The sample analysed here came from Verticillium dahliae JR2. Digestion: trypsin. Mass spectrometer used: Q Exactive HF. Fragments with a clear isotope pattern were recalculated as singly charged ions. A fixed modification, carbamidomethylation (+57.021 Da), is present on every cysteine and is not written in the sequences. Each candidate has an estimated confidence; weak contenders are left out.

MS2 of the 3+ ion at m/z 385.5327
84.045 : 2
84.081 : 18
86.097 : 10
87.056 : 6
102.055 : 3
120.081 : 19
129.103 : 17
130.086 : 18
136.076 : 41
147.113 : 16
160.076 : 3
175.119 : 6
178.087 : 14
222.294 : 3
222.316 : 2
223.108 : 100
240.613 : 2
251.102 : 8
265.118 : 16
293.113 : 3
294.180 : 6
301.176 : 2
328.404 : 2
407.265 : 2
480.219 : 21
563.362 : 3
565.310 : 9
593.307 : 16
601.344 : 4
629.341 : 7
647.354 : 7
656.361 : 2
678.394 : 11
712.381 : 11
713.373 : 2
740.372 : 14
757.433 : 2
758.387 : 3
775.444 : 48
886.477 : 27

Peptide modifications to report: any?
No reportable modification.

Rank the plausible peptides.
SYEPDRLFK 99%

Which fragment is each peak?
84.05  imm(E-H2O)
84.08  imm(K-NH3)
86.10  imm(L/I)
102.06  imm(E)
120.08  imm(F)
129.10  y1-H2O
130.09  y1-NH3
136.08  imm(Y)
147.11  y1
223.11  a2
251.10  b2
265.12  int. YE-CO
293.11  int. YE
294.18  y2
407.27  y3
563.36  y4
629.34  int. PDRLF
678.39  y5
757.43  y6-H2O
775.44  y6
886.48  y7-H2O

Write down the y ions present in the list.
y1, y2, y3, y4, y5 and y6.

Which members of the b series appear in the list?
b2.